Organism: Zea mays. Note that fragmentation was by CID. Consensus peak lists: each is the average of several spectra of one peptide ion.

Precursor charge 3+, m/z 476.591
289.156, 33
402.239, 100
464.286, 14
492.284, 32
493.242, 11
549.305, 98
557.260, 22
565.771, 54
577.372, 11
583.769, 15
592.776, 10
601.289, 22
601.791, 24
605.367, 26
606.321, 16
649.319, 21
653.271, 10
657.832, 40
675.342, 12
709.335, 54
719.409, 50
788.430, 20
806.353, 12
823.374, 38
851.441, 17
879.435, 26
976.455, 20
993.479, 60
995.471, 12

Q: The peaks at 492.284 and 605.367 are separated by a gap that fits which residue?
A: Difference 113.083, in line with leucine or isoleucine (L/I) (residue mass 113.084).

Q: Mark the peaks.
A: 402.239 -> y_3 | 549.305 -> y_4 | 993.479 -> y_8 | 565.771 -> y_9++ | 709.335 -> y_5 | 719.409 -> b_7 | 657.832 -> y_11++ | 823.374 -> y_6 | 289.156 -> y_2 | 492.284 -> b_5 | 605.367 -> b_6 | 879.435 -> b_8 | 601.791 -> y_10++ M+1 | 557.260 -> y_9-NH3++ | 601.289 -> y_10++ | 649.319 -> y_11-NH3++ | 976.455 -> y_8-NH3 | 851.441 -> a_8 | 464.286 -> a_5 | 806.353 -> y_6-NH3 | 577.372 -> a_6 | 592.776 -> y_10-NH3++

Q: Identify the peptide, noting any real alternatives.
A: IIAHGINC[+57.0215]FINR
ID confidence: confident

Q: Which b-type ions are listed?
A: b5, b6, b7 and b8.

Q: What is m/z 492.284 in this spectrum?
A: The peak at m/z 492.284 is b_5: the first 5 residues (IIAHG), charge 1+.